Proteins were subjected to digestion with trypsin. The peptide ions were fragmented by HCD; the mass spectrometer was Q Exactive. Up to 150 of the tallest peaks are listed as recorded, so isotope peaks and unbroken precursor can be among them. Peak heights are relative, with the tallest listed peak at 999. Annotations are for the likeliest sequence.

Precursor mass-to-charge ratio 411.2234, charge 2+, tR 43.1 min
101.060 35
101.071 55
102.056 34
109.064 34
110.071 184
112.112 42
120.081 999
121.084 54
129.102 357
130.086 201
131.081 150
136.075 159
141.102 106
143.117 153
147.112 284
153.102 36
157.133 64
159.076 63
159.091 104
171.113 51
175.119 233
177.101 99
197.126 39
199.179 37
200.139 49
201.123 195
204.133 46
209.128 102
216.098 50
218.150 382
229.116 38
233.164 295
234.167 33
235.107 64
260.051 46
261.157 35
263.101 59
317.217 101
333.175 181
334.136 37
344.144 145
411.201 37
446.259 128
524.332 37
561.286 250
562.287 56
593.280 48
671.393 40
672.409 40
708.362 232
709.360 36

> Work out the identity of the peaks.
120.081 imm(F), 218.150 y2, 129.102 y1-H2O, 233.164 a2, 147.112 y1, 561.286 y5, 708.362 y6, 130.086 y1-NH3, 201.123 y2-NH3, 333.175 y3, 344.144 internal DID, 446.259 y4, 235.107 internal FD-CO, 263.101 internal FD, 562.287 y5 isotope, 121.084 imm(F) isotope, 200.139 y2-H2O, 229.116 internal DI, 709.360 y6 isotope, 261.157 b2, 234.167 a2 isotope

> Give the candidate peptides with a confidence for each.
LFDIDAK
Confidence: secure, 99%